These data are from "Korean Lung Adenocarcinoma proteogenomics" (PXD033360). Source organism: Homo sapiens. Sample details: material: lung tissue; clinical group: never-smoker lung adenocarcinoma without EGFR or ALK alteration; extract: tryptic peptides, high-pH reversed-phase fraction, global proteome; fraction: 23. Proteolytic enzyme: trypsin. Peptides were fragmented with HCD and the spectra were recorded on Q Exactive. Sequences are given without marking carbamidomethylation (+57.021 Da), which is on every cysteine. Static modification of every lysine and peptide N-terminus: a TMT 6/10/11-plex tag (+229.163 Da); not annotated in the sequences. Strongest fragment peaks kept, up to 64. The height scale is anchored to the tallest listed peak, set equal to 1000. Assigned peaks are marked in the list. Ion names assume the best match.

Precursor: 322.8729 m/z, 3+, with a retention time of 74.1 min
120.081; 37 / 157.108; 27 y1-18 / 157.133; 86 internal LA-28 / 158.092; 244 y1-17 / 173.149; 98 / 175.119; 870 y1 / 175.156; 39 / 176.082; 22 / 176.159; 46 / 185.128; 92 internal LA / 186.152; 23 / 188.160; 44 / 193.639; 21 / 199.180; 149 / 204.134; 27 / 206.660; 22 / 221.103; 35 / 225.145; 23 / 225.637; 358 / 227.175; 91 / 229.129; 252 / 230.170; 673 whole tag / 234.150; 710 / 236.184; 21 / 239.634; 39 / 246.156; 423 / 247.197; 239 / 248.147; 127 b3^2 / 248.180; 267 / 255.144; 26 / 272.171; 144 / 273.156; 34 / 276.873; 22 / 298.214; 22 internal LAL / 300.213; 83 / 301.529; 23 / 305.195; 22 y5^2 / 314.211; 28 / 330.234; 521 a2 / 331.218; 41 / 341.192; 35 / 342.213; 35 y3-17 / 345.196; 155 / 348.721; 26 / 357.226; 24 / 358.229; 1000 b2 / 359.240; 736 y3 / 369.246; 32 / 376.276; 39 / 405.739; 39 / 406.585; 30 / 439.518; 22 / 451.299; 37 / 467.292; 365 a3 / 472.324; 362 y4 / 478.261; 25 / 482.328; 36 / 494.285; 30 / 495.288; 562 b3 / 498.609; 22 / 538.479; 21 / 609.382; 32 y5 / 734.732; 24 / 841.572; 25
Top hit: GAHLALR
Confidence: favoured
Alternatives: GAHLLAR [outside chance]
The peaks leave doubt about the order of one residue pair.